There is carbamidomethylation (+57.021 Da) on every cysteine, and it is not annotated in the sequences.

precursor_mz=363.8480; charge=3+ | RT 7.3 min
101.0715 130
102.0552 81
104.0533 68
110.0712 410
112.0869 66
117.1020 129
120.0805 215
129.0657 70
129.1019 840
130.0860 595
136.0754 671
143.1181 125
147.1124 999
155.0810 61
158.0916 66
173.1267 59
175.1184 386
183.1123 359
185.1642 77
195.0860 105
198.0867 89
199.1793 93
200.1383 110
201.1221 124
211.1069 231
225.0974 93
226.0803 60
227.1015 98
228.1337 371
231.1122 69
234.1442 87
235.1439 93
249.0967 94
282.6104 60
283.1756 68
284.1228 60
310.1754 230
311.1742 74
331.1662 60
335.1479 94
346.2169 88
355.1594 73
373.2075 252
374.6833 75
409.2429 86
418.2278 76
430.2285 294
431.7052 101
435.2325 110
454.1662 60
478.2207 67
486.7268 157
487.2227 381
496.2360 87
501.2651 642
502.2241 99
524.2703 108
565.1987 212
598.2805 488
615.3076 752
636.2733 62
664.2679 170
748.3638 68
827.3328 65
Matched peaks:
  147.1124 y1
  310.1754 y2
  409.2429 y3
  524.2703 y4
  331.1662 y5++
  748.3638 y6
  374.6833 y6++
  431.7052 y7++
  228.1337 b2
  129.1019 y1-H2O
  130.0860 y1-NH3
  486.7268 y8-H2O++
  487.2227 y8-NH3++
  211.1069 b2-NH3
  664.2679 b6-NH3
  200.1383 a2
  454.1662 internal NSHD
  101.0715 imm. Q
  110.0712 imm. H
  136.0754 imm. Y
Plausible peptides: {"VQNSHDVYK": "99%"}
Chemical formula: C47H72N14O16; Calculated monoisotopic mass: 1088.5251 Da; Mass error: -2.7 ppm; Explained intensity: 47%; Backbone bonds with an ion: 7 of 8; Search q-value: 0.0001; Source protein: Serine/threonine-protein kinase VIK (VIK, Q9XI87); Protein positions: 314-322; Species: Arabidopsis thaliana; Precursor neutral mass: 1088.522 Da

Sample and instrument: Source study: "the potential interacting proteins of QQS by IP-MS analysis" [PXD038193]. The origin of the sample is Arabidopsis thaliana. Recorded for this sample: material: anthers; time: flower stage 12-15; genotype: QQS overexpression (35S:QQS-Flag); extract: anti-FLAG immunoprecipitation. enzyme=trypsin. MS/MS on LTQ, fragmentation by HCD.